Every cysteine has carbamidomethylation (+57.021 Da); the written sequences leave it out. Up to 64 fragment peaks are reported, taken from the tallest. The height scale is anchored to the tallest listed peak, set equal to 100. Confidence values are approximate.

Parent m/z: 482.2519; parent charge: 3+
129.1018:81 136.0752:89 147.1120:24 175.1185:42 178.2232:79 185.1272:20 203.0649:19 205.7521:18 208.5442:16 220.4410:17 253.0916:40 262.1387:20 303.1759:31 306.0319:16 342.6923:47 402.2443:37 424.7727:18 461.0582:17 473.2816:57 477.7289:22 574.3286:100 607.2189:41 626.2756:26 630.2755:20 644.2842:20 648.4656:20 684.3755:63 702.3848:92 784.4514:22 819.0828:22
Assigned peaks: 175.1185 is y1 +R, 303.1759 is y2 +Q, 402.2443 is y3 +V, 473.2816 is y4 +A, 574.3286 is y5 +T, 702.3848 is y6 +Q, 644.2842 is b7, 684.3755 is y6-H2O, 342.6923 is y6-H2O(2+), 626.2756 is b7-H2O
Candidate peptides:
1. IGSADEAVQTAVQR [0.99]
Molecular formula: C59H101N19O23
Calculated monoisotopic mass: 1443.7318 Da
Precursor mass error: +1.5 ppm
Cleavages seen: 7 of 13
Taxon: Mycolicibacterium smegmatis
Observed mass: 1443.734 Da
Stretches of unproven order: I1-A7

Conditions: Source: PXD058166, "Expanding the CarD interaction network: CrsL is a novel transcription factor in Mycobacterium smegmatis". The sample was obtained from Mycolicibacterium smegmatis. The sample: material: cells; genotype: ApeB-FLAG; treatment: anhydrotetracycline induction; dose: 10 ng/mL anhydrotetracycline; time: stationary phase (24 h); medium: Middlebrook 7H9 with 0.2% glycerol and 0.05% Tween 80; extract: anti-FLAG immunoprecipitation eluate. The peptides result from digestion with trypsin. Mass spectrometer Orbitrap Fusion Lumos, fragmentation HCD.